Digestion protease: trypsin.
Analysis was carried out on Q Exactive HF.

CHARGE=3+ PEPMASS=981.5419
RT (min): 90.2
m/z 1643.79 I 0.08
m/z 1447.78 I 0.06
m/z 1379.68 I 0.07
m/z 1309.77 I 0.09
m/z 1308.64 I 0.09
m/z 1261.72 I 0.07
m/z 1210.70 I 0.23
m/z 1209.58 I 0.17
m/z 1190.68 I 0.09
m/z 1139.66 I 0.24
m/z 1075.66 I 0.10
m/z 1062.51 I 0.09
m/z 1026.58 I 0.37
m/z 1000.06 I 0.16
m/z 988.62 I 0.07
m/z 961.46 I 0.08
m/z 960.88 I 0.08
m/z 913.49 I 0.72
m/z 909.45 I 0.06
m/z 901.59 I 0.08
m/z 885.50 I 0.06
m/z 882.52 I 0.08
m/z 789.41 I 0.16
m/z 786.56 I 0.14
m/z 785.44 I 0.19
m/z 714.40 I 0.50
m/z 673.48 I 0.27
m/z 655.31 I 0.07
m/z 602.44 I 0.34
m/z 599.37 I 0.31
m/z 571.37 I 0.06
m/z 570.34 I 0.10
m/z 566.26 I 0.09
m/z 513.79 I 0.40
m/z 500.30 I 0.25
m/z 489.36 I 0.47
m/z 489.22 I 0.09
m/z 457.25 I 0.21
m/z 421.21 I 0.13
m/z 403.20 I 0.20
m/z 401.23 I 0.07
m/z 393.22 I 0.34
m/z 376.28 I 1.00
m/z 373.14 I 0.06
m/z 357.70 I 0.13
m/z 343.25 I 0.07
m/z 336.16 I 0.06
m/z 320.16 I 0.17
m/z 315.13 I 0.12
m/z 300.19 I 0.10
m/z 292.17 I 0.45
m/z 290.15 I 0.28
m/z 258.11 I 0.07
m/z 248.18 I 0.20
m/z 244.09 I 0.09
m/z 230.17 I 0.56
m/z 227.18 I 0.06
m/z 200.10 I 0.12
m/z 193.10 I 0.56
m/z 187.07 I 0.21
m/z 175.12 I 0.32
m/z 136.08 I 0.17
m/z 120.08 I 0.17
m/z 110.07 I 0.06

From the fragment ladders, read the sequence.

The precursor ion at m/z 981.5419 carries charge 3+, so its neutral mass is 2941.604 Da.

Series: y; read from: C-terminus; start: water plus a proton (19.018):
y1 376.28: +357.26 = K(+229.16)
y2 489.36: +113.08 = L/I
y3 602.44: +113.08 = L/I
y4 673.48: +71.04 = A
y5 786.56: +113.08 = L/I
y6 901.59: +115.03 = D
y7 988.62: +87.03 = S
y8 1075.66: +87.04 = S
y9 1190.68: +115.02 = D
y10 1261.72: +71.04 = A
y ion 1447.78: +186.06 = possibly W, or A + D, or E + G (order not shown)
Intact peptide (MH+) less the final y ion: 1494.83 = a gap that this step does not resolve

b series from the N-terminal end, starting value H+ (1.007):
b2 401.23: +400.22 = possibly G + N, after taking off the terminal +229.16 (order not shown)
b3 500.30: +99.07 = V
b4 599.37: +99.07 = V
b5 714.40: +115.03 = D
b6 785.44: +71.04 = A
b7 913.49: +128.05 = Q
b8 1026.58: +113.09 = L/I
b9 1139.66: +113.08 = L/I
b10 1210.70: +71.04 = A
b11 1309.77: +99.07 = V

Given the precursor mass, the b ion at 1309.77 and the y ion at 1447.78 break bonds that are 186.07 apart: possibly W, or A + D, or E + G (order not shown)

These steps get as far as {400.22}VVDAQLLAV{186.07}{186.06}ADSSDLALLK(+229.16), leaving the gaps open. L stands for leucine or isoleucine, which have the same mass.

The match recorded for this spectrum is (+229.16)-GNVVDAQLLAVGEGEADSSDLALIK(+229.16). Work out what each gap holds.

400.22: (+229.16)-GN, 400.227 by calculation
186.07: GE, 186.064 by calculation
186.06: GE, 186.064 by calculation
Whole peptide: calculated 2941.601 Da, measured 2941.604.

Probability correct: 0.99
Ions assigned:
- int. DA, 187.07
- int. AQ, 200.10
- int. LL, 227.18
- tag ion, 230.17
- int. GEG, 244.09
- int. GEA, 258.11
- int. DAQ, 315.13
- int. GEGE, 373.14
- y1, 376.28
- b2, 401.23
- y2, 489.36
- b3, 500.30
- b4, 599.37
- y3, 602.44
- y4, 673.48
- b5, 714.40
- b6, 785.44
- y5, 786.56
- a7, 885.50
- y6, 901.59
- b7, 913.49
- y7, 988.62
- b8, 1026.58
- y8, 1075.66
- b9, 1139.66
- y9, 1190.68
- b10, 1210.70
- y10, 1261.72
- b11, 1309.77
- y12, 1447.78